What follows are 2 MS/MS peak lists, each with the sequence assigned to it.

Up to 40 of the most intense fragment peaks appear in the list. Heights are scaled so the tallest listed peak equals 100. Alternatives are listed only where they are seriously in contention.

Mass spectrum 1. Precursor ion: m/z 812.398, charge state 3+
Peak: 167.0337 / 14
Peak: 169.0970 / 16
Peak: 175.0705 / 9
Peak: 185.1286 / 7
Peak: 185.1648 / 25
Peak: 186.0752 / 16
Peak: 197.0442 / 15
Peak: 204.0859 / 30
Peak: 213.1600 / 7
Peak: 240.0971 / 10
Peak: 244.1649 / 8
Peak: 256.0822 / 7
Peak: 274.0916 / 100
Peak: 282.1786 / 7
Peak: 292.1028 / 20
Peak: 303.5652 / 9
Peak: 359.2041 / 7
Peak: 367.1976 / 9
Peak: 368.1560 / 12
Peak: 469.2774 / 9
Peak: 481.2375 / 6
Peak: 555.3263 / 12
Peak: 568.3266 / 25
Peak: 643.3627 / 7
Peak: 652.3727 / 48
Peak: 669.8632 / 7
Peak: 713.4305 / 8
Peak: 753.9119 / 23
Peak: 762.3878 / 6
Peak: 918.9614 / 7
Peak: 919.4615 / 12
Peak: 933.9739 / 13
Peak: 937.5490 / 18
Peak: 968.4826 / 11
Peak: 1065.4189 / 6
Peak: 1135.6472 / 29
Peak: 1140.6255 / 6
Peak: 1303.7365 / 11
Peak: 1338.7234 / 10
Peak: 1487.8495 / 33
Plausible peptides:
#1 ALPAPTPTLAPVPSR and O-linked sugar of composition HexNAc1Hex1NeuAc2 (+947.323 Da), position not fixed by the fragments [high, 90%]
Fragment assignments:
Peak: 167.0337 / 14 n/a
Peak: 169.0970 / 16 PA internal
Peak: 175.0705 / 9 n/a
Peak: 185.1286 / 7 b2
Peak: 185.1648 / 25 n/a
Peak: 186.0752 / 16 HexNAc-H2O
Peak: 197.0442 / 15 n/a
Peak: 204.0859 / 30 HexNAc
Peak: 213.1600 / 7 n/a
Peak: 240.0971 / 10 n/a
Peak: 244.1649 / 8 n/a
Peak: 256.0822 / 7 n/a
Peak: 274.0916 / 100 NeuAc-H2O
Peak: 282.1786 / 7 b3
Peak: 292.1028 / 20 NeuAc
Peak: 303.5652 / 9 n/a
Peak: 359.2041 / 7 y3
Peak: 367.1976 / 9 PAPT internal
Peak: 368.1560 / 12 n/a
Peak: 469.2774 / 9 y9(2+)
Peak: 481.2375 / 6 n/a
Peak: 555.3263 / 12 y5
Peak: 568.3266 / 25 y11(2+)
Peak: 643.3627 / 7 y13-H2O(2+)
Peak: 652.3727 / 48 y13(2+)
Peak: 669.8632 / 7 n/a
Peak: 713.4305 / 8 n/a
Peak: 753.9119 / 23 n/a
Peak: 762.3878 / 6 n/a
Peak: 918.9614 / 7 n/a
Peak: 919.4615 / 12 n/a
Peak: 933.9739 / 13 n/a
Peak: 937.5490 / 18 y9
Peak: 968.4826 / 11 n/a
Peak: 1065.4189 / 6 n/a
Peak: 1135.6472 / 29 y11
Peak: 1140.6255 / 6 n/a
Peak: 1303.7365 / 11 y13
Peak: 1338.7234 / 10 n/a
Peak: 1487.8495 / 33 Y0

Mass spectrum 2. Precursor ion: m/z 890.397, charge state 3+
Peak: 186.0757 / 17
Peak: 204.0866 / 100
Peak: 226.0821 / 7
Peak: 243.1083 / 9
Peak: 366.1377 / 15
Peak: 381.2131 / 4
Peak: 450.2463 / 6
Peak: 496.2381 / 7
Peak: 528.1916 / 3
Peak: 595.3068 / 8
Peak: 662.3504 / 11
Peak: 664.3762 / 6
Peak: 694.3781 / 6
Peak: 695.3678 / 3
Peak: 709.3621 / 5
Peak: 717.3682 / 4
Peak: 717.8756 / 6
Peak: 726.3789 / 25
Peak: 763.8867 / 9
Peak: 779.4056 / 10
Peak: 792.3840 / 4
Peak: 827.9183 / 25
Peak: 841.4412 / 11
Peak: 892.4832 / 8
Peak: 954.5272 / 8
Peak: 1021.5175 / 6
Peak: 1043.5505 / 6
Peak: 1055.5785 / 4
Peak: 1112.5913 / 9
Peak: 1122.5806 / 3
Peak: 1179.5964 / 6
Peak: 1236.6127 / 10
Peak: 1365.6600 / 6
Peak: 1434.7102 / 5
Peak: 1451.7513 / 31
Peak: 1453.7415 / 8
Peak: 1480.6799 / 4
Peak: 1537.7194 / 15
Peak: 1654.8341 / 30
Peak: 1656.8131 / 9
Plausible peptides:
#1 AGPN(+1216.42)GTLFVVDAYK as its M+1 isotope [high, 90%]
Fragment assignments:
Peak: 186.0757 / 17 HexNAc-H2O
Peak: 204.0866 / 100 HexNAc
Peak: 226.0821 / 7 n/a
Peak: 243.1083 / 9 n/a
Peak: 366.1377 / 15 HexHexNAc
Peak: 381.2131 / 4 y3
Peak: 450.2463 / 6 n/a
Peak: 496.2381 / 7 y4
Peak: 528.1916 / 3 Hex2HexNAc
Peak: 595.3068 / 8 y5
Peak: 662.3504 / 11 y12(2+)
Peak: 664.3762 / 6 n/a
Peak: 694.3781 / 6 y6
Peak: 695.3678 / 3 n/a
Peak: 709.3621 / 5 n/a
Peak: 717.3682 / 4 n/a
Peak: 717.8756 / 6 n/a
Peak: 726.3789 / 25 Y0(2+)
Peak: 763.8867 / 9 n/a
Peak: 779.4056 / 10 n/a
Peak: 792.3840 / 4 n/a
Peak: 827.9183 / 25 Y1(2+)
Peak: 841.4412 / 11 y7
Peak: 892.4832 / 8 n/a
Peak: 954.5272 / 8 y8
Peak: 1021.5175 / 6 n/a
Peak: 1043.5505 / 6 n/a
Peak: 1055.5785 / 4 y9
Peak: 1112.5913 / 9 y10
Peak: 1122.5806 / 3 n/a
Peak: 1179.5964 / 6 n/a
Peak: 1236.6127 / 10 n/a
Peak: 1365.6600 / 6 n/a
Peak: 1434.7102 / 5 n/a
Peak: 1451.7513 / 31 Y0
Peak: 1453.7415 / 8 n/a
Peak: 1480.6799 / 4 n/a
Peak: 1537.7194 / 15 n/a
Peak: 1654.8341 / 30 Y1
Peak: 1656.8131 / 9 n/a

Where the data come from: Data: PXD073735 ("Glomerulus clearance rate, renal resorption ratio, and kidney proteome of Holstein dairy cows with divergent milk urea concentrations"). This one is from Bos taurus. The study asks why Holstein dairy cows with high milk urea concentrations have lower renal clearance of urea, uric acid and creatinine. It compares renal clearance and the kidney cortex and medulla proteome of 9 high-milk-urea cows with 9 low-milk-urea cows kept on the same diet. The sample: strain: German Holstein; material: kidney cortex and medulla; medium: total mixed ration, 15% crude protein. Peptides were generated by digestion with trypsin. Acquisition instrument: Q Exactive HF.